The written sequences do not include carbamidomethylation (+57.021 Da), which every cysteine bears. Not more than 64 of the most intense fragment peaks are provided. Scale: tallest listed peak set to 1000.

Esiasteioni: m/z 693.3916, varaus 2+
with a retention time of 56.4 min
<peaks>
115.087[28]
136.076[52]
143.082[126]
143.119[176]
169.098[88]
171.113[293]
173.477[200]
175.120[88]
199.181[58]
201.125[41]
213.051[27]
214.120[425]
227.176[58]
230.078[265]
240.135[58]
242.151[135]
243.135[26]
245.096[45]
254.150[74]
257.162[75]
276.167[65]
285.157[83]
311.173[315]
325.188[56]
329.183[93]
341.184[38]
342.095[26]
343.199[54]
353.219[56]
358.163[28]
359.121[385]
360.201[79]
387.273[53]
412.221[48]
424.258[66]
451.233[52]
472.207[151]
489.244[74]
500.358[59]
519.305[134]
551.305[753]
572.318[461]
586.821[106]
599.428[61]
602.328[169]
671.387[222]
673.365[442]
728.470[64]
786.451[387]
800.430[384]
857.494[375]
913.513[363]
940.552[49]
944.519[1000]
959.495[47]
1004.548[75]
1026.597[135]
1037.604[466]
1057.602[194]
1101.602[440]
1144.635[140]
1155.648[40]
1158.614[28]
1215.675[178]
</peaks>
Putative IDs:
1) AVASISAIAIENAR	0.99
Molecular formula: C59H104N18O20 | Mass error: +0.9 ppm | Bonds covered: 11 of 13 | From protein: GAF domain protein (DVU_0566, Q72EL2) | Taxon: Nitratidesulfovibrio vulgaris | Order not fixed by the main ion series: A1-V2, N12-A13
Peak assignments: 143.119 = a2 | 171.113 = b2 | 175.120 = y1 | 201.125 = internal SI | 242.151 = b3 | 243.135 = internal IE | 311.173 = b4-H2O | 329.183 = b4 | 343.199 = internal SAIA | 360.201 = y3 | 424.258 = b5-H2O | 489.244 = y4 | 602.328 = y5 | 673.365 = y6 | 786.451 = y7 | 857.494 = y8 | 944.519 = y9 | 1026.597 = b11 | 1057.602 = y10 | 1144.635 = y11 | 1215.675 = y12
Likely co-fragmented peptide: AAAAPM[Oxidation]EEVIVLR/2 at m/z 693.38, with 143.082 = b2 | 214.120 = b3 | 285.157 = b4 | 387.273 = y3 | 500.358 = y4 | 599.428 = y5 | 728.470 = y6 | 1004.548 = y8 | 1101.602 = y9

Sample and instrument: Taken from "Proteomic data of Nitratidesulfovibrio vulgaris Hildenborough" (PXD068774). The sample is from Nitratidesulfovibrio vulgaris str. Hildenborough. Experimental condition: strain: Hildenborough DSM 644; material: whole cell pellet; treatment: no sulfamethoxazole; dose: 0 µM; medium: hydrogen, acetate, sulfate; time: day 31, late stationary phase; extract: tryptic digest of crude extract. Enzyme used for proteolysis: trypsin. Spectra were acquired by HCD fragmentation; the instrument was Orbitrap Fusion.